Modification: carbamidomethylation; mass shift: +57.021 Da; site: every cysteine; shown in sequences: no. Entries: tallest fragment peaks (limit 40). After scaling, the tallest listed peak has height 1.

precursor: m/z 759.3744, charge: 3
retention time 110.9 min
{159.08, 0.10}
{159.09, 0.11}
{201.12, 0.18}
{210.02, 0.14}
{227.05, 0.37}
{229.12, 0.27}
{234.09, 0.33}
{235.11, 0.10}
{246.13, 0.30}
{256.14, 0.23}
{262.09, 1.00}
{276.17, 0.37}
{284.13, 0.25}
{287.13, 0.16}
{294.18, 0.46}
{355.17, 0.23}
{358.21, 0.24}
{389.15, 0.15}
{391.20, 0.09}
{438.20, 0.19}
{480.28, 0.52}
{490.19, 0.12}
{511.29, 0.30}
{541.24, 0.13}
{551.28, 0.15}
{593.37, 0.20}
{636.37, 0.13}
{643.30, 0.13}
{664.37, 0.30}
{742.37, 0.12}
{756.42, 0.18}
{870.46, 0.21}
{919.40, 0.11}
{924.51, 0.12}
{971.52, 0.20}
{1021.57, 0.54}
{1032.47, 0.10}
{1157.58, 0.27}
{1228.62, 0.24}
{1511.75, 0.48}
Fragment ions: 294.18 y2 +FK, 480.28 y4 +SV, 593.37 y5 +I, 971.52 y8 +TNY, 1157.58 y10 +GE, 1228.62 y11 +A, 1511.75 y13 +PW, 262.09 b2 +TC, 490.19 b4 +ID, 276.17 y2-H2O, 234.09 a2, 201.12 int(IS), 229.12 int(ID), 355.17 int(PWA), 389.15 int(CID), 391.20 int(DFK), 541.24 int(PWAGE), 159.09 immonium W
First choice: TCIDFKPWAGETNYISVFK (near certain, 99%)
Calculated mass: 2275.0983 Da
Precursor mass error: +1.3 ppm
Precursor neutral mass: 2275.101 Da
Likely interfering peptide: SAQLGDAVQLASLPPAGDILPNK, 3+, precursor 759.08. Ions: 159.08 b2, 287.13 b3, 358.21 y3, 643.30 b7, 742.37 b8, 924.51 y9, 1021.57 y10

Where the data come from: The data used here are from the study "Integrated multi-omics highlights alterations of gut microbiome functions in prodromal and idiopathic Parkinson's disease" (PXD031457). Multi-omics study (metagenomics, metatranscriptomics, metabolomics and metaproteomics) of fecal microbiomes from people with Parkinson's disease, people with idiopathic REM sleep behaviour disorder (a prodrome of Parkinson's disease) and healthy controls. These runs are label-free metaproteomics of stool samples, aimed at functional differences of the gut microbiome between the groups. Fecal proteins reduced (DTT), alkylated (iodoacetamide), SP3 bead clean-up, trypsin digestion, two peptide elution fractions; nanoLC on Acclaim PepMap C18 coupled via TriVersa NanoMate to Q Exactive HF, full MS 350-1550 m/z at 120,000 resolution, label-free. Recorded for this sample: organism: human gut metagenome; material: feces. Digestion enzyme: trypsin. The peptides were measured on Q Exactive HF.